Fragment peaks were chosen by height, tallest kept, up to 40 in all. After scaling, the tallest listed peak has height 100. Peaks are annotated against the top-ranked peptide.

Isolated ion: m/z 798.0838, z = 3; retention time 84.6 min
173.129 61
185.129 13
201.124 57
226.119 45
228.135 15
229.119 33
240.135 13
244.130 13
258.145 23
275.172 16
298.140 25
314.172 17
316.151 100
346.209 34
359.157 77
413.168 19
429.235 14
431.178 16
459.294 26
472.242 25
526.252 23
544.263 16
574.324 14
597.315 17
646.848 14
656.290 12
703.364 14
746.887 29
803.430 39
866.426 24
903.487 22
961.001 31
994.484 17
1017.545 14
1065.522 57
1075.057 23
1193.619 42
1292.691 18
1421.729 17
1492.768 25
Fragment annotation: {"173.129": "SI-CO internal", "185.129": "IA internal", "201.124": "SI internal", "226.119": "b2-H2O", "229.119": "LD internal", "244.130": "b2", "258.145": "y2-NH3", "275.172": "y2", "298.140": "LDS-H2O internal", "314.172": "IAE internal", "316.151": "LDS internal", "346.209": "y3", "359.157": "b3", "429.235": "LDSI internal", "431.178": "DLDS internal", "459.294": "y4", "472.242": "b4", "574.324": "y5", "597.315": "y10^2", "646.848": "y11^2", "656.290": "b6-H2O", "703.364": "y6", "746.887": "y13^2", "803.430": "y14^2", "866.426": "y7", "903.487": "y16^2", "961.001": "y17^2", "994.484": "y8", "1017.545": "y18^2", "1065.522": "y9", "1075.057": "y19^2", "1193.619": "y10", "1292.691": "y11", "1421.729": "y12", "1492.768": "y13"}
Ranked matches: {"(+43.01)-SLDLDSIIAEVKAQYEDIAQK": "90%"}
Modifications: carbamylation on the N-terminus
Formula: C104H170N26O38
Monoisotopic mass: 2391.2169 Da
Intensity explained: 92%
Backbone bonds with an ion: 17 of 20
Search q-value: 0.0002
Source protein: Keratin, type II cytoskeletal 1 (KRT1, P04264)
Position in protein: 344-364
Measured neutral mass: 2391.230 Da
Stretches of unproven order: S1-L2, S6-I7, Q20-K21

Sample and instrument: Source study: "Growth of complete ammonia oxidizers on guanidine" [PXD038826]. The sample was taken from Candidatus Nitrospira inopinata. Proteins were digested with trypsin. The instrument was Q Exactive HF, and the fragmentation method was HCD.